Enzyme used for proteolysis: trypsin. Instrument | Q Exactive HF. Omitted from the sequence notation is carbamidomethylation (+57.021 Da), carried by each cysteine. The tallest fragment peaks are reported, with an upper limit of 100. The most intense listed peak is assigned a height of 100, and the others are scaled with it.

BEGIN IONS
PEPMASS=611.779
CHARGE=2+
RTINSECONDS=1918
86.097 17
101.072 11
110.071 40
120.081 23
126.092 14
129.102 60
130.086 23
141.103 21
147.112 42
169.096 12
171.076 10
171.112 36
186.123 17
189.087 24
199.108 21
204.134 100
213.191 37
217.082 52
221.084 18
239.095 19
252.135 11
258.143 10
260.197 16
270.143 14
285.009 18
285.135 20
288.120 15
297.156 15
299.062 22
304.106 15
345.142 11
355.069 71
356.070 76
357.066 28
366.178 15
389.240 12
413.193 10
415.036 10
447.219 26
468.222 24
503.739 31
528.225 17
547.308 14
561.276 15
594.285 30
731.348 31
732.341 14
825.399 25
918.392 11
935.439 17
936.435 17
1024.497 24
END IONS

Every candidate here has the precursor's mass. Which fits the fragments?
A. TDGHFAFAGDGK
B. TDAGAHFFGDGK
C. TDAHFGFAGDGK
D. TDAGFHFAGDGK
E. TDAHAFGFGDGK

Result: D, TDAGFHFAGDGK. For the b and y ions, the match counts are 6 for A, 8 for B, 9 for C, 12 for D and 7 for E.

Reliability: 99%
Assignments:
  110.071 Imm-H
  120.081 Imm-F
  129.102 y1-18
  130.086 y1-17
  147.112 y1
  186.123 y2-18
  189.087 a2
  204.134 y2
  217.082 b2
  288.120 b3
  345.142 b4
  366.178 y7^2
  413.193 int AGFH
  447.219 y5
  468.222 y9^2
  503.739 y10^2
  594.285 y6
  731.348 y7
  935.439 y9
  936.435 y9 isotope